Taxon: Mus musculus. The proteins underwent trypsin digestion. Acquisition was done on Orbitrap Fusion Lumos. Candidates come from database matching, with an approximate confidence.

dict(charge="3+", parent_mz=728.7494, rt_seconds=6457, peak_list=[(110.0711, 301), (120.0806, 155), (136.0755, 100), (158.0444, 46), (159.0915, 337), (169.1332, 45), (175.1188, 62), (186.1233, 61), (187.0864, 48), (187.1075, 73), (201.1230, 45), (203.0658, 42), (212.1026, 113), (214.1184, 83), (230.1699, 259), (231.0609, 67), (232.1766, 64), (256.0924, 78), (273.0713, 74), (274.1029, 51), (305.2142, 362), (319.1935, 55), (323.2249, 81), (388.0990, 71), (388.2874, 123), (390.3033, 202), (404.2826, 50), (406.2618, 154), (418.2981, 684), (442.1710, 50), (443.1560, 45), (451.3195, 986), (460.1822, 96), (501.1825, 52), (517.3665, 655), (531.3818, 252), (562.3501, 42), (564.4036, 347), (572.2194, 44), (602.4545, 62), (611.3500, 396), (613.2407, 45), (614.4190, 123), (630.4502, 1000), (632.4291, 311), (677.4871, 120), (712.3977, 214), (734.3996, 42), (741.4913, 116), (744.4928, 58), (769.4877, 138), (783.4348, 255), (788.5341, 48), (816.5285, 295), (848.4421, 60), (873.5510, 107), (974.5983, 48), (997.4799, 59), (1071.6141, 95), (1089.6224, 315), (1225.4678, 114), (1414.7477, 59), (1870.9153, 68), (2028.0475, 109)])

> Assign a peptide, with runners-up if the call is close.
[+304.2071]-LVIWGTDVNVATC[+57.0215]K[+304.2071]
Reliability: firm, 99%

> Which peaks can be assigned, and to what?
| m/z | ion |
|---|---|
| 159.0915 | imm W |
| 186.1233 | internal-VN-CO |
| 214.1184 | internal-VN |
| 256.0924 | internal-GTD-H2O |
| 274.1029 | internal-GTD |
| 305.2142 | intact tag |
| 390.3033 | a1 |
| 418.2981 | b1 |
| 451.3195 | y1 |
| 460.1822 | internal-WGTD |
| 517.3665 | b2 |
| 602.4545 | a3 |
| 611.3500 | y2 |
| 630.4502 | b3 |
| 712.3977 | y3 |
| 783.4348 | y4 |
| 788.5341 | a4 |
| 816.5285 | b4 |
| 873.5510 | b5 |
| 974.5983 | b6 |
| 1071.6141 | b7-H2O |
| 1089.6224 | b7 |

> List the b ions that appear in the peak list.
b1, b2, b3, b4, b5, b6 and b7.